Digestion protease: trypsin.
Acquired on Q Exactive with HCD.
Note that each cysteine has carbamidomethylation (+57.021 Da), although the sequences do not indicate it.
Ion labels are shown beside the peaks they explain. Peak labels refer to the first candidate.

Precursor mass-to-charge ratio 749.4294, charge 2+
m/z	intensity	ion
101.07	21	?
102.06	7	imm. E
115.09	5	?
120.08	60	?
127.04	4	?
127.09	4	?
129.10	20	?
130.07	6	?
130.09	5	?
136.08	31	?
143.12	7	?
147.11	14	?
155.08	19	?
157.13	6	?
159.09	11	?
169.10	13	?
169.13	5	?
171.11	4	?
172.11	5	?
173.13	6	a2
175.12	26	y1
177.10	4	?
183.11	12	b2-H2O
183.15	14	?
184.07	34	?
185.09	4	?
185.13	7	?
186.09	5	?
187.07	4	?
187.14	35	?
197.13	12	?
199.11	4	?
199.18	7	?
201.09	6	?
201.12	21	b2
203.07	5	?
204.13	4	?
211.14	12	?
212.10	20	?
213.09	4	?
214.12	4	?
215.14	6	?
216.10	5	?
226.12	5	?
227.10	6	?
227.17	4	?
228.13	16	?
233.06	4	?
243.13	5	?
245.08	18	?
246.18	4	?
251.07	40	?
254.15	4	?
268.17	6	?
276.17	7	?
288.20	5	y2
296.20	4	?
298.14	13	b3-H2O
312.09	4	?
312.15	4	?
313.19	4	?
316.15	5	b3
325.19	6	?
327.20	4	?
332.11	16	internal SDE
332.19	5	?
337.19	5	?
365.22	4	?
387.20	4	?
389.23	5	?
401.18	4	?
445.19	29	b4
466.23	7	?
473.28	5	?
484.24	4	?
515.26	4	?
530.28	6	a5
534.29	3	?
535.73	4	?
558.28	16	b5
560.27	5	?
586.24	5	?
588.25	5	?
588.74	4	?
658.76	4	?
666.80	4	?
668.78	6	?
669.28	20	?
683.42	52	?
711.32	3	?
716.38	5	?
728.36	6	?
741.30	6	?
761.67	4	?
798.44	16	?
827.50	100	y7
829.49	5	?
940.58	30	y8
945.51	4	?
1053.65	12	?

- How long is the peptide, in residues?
  A total of 13 residues.

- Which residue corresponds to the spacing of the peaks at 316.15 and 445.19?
  They sit 129.04 apart, and that matches glutamate (E) (residue mass 129.04).

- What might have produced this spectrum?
    LSDEILPLLSELR (prob. 99%)

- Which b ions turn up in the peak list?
  b2, b3, b4 and b5.

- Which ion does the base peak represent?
  The peak at m/z 827.50 is y7: the last 7 residues (PLLSELR), charge 1+.